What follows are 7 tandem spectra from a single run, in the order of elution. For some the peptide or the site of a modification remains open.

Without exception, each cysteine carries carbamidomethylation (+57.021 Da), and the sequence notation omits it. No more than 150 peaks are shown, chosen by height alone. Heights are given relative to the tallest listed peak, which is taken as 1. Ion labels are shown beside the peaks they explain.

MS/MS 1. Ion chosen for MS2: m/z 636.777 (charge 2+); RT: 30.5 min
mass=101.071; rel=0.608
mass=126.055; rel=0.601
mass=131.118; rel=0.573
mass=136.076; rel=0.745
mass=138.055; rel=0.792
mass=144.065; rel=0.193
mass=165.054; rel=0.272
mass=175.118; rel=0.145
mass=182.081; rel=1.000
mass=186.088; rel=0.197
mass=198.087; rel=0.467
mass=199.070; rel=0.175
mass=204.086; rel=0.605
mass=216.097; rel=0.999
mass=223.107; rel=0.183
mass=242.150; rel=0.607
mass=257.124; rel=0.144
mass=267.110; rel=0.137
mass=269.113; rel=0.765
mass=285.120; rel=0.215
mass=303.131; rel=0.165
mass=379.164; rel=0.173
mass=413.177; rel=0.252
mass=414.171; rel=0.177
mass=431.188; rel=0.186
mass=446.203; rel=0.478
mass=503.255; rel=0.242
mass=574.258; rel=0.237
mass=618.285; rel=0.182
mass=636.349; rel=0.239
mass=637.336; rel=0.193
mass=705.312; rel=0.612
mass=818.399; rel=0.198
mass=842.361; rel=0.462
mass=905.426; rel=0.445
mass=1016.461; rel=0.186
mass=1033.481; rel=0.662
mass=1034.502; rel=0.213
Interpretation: no peptide assigned

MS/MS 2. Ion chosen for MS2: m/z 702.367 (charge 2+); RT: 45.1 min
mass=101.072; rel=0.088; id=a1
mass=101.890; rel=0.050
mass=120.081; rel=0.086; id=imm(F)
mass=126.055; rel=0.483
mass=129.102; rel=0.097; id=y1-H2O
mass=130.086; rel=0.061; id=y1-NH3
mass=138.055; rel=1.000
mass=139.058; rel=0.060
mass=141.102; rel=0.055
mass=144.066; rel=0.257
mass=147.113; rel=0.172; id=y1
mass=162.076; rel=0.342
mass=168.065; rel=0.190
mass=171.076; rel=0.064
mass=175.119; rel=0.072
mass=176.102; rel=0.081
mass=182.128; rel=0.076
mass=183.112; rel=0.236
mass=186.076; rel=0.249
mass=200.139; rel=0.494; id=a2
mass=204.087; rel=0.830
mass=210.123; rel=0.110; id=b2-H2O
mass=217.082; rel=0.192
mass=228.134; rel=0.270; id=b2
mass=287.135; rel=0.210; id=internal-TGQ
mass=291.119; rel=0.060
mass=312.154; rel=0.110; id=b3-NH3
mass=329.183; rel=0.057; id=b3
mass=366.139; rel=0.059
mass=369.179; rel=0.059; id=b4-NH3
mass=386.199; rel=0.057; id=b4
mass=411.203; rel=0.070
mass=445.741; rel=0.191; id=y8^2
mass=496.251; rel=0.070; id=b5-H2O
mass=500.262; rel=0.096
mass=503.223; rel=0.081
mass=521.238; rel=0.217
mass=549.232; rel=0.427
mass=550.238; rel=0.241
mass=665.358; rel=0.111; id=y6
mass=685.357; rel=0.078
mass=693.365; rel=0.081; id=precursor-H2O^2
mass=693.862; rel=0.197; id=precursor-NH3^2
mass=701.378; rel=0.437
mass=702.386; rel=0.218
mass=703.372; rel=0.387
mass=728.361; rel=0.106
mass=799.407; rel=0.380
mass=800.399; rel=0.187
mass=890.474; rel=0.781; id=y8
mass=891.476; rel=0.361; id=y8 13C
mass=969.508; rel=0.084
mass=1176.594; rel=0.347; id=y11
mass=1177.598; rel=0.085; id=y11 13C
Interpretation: QVTGQPQNASFVK, high
PTMs: none
Molecular formula: C61H98N18O20
Bonds covered: 6 of 12
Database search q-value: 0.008

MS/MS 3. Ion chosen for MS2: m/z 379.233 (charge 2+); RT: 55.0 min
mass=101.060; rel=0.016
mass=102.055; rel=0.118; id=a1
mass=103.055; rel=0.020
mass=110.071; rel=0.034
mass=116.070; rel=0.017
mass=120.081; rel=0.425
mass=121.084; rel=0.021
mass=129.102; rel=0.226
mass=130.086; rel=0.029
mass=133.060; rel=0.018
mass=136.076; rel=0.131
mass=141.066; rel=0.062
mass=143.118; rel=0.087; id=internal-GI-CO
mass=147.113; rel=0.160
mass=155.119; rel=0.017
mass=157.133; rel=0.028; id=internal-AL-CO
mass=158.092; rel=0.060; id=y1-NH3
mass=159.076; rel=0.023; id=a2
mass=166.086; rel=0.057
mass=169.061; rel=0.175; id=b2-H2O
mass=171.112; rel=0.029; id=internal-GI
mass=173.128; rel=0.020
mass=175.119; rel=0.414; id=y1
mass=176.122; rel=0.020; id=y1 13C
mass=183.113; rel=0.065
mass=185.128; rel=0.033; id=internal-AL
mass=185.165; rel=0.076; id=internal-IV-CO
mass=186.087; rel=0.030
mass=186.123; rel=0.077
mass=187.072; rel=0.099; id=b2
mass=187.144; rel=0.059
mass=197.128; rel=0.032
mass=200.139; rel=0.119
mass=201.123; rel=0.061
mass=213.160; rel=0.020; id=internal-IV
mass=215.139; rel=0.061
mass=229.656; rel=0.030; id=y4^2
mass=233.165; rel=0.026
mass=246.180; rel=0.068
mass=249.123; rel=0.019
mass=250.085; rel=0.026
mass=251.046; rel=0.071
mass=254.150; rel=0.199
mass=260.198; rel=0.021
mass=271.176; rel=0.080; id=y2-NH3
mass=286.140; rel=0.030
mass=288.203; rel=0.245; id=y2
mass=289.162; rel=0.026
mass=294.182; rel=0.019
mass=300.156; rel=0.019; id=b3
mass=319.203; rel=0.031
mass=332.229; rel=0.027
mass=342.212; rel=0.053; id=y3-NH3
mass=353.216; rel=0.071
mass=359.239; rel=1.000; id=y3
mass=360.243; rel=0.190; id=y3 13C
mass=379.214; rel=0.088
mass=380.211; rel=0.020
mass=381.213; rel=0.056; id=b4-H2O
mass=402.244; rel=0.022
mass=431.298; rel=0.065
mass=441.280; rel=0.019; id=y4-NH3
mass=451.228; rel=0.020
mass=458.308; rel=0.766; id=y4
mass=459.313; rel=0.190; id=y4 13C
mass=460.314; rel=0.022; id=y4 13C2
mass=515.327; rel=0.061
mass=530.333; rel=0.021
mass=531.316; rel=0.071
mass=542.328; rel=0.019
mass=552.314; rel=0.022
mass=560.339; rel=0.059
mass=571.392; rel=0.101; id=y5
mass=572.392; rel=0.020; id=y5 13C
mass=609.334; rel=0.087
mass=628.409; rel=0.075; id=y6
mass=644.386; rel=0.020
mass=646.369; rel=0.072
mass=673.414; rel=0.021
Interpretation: EGIVALR, high
PTMs: none
Molecular formula: C33H60N10O10
Bonds covered: 6 of 6
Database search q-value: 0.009

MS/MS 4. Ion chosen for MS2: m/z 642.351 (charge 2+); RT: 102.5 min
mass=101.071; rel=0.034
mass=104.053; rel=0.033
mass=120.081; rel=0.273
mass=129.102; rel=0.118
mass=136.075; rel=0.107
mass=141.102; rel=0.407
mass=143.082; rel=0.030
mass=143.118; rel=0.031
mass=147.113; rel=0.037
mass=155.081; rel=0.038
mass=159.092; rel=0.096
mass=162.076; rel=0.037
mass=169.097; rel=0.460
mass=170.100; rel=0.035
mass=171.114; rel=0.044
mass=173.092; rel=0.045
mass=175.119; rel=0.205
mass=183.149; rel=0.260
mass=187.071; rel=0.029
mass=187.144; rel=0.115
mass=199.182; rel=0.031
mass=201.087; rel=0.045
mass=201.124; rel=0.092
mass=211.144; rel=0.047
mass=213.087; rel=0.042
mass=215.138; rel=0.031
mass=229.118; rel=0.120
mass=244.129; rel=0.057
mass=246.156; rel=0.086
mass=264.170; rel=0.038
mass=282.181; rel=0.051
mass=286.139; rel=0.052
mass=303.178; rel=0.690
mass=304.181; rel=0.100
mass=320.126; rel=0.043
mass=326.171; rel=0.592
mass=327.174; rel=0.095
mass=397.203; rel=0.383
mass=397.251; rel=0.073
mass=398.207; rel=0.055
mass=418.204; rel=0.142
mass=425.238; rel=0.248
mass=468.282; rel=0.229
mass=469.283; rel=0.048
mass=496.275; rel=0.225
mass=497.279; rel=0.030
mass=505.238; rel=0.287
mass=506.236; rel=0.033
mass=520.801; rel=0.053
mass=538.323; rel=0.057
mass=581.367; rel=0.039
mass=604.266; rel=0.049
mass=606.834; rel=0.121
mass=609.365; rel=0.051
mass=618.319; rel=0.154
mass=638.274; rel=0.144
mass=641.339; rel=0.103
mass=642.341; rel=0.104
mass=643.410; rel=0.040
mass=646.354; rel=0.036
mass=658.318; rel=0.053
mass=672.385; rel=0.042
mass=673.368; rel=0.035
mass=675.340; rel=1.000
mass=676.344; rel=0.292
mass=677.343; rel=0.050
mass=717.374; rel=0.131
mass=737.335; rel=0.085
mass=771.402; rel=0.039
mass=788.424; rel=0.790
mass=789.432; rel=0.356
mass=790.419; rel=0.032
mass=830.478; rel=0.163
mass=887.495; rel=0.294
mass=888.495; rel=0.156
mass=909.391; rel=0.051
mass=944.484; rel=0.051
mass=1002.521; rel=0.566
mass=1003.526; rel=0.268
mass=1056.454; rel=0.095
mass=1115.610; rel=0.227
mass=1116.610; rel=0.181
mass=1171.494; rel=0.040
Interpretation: no peptide assigned

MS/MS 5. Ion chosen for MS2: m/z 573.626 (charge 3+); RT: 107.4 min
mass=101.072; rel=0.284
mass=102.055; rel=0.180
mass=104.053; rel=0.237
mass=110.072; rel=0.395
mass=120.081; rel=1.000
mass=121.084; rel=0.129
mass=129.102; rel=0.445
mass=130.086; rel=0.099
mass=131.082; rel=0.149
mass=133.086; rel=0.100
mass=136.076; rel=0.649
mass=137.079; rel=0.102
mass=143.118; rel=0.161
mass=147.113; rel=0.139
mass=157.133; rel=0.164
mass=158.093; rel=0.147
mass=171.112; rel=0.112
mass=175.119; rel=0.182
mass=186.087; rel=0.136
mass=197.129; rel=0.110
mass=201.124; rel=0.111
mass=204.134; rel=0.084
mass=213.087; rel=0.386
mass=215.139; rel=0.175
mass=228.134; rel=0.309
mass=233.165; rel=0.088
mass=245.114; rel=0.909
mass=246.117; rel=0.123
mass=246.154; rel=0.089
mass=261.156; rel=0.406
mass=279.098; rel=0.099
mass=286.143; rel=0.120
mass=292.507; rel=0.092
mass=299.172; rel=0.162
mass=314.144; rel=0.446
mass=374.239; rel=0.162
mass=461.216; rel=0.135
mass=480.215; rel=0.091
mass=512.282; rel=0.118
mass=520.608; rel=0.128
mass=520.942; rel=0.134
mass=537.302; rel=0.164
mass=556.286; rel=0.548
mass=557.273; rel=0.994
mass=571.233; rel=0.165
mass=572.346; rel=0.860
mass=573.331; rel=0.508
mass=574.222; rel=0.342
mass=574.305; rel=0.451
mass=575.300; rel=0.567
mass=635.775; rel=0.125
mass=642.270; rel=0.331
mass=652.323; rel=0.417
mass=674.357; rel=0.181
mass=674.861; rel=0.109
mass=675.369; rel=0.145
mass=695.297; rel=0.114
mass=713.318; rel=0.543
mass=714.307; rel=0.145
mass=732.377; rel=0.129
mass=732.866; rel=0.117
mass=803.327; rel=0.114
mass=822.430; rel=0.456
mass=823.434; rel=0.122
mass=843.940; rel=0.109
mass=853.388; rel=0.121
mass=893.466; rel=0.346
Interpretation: unassigned

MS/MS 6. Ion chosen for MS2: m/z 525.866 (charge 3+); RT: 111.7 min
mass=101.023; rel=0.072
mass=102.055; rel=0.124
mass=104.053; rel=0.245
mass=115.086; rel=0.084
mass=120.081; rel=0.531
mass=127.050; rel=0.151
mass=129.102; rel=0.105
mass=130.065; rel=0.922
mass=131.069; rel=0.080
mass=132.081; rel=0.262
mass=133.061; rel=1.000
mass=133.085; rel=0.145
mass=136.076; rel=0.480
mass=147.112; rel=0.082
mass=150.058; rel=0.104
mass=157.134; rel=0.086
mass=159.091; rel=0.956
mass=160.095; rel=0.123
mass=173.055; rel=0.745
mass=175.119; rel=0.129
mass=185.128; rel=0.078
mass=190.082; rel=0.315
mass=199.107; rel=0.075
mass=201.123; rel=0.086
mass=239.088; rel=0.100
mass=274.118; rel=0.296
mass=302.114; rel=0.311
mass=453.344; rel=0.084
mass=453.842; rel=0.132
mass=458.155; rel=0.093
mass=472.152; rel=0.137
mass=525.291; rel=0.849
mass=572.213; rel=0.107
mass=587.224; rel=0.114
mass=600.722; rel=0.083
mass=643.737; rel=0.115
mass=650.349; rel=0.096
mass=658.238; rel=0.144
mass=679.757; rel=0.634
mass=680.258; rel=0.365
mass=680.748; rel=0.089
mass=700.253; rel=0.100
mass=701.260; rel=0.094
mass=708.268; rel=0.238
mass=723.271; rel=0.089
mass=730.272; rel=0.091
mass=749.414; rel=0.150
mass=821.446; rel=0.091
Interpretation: unassigned

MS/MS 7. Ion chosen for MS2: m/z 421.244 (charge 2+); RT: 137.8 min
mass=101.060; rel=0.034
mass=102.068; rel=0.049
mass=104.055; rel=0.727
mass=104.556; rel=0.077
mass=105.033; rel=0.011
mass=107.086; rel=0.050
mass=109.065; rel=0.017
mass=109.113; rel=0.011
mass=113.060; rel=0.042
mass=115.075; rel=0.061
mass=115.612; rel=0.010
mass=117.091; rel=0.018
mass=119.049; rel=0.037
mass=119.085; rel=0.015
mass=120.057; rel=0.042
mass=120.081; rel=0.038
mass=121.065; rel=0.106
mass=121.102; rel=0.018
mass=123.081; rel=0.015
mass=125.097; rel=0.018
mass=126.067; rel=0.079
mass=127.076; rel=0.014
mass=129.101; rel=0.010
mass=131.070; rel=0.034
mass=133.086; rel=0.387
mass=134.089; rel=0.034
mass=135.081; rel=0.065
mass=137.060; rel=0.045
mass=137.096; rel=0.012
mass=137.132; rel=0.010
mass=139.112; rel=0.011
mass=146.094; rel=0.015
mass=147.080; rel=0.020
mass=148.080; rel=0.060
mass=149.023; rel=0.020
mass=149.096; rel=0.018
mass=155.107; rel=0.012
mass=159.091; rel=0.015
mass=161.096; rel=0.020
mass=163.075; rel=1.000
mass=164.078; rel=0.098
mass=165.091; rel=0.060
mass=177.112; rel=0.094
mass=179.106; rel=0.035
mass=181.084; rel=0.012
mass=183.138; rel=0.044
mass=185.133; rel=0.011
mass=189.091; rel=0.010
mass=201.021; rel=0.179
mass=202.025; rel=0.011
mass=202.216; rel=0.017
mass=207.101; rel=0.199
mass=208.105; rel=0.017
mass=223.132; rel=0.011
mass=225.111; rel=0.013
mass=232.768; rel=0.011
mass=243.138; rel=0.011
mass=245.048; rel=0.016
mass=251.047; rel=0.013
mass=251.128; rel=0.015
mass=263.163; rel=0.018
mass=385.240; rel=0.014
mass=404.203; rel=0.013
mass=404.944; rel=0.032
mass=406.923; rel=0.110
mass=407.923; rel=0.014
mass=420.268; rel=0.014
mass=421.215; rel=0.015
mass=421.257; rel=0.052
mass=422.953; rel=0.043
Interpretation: none found

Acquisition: The specimen is from Homo sapiens. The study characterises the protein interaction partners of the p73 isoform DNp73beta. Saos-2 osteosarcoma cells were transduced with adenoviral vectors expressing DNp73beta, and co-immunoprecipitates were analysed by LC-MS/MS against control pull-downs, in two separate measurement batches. The sample: strain: Saos-2; material: cells; genotype: adenoviral overexpression of DNp73beta; extract: co-immunoprecipitate. Digestion enzyme: trypsin. Recorded with HCD fragmentation (instrument: Q Exactive HF).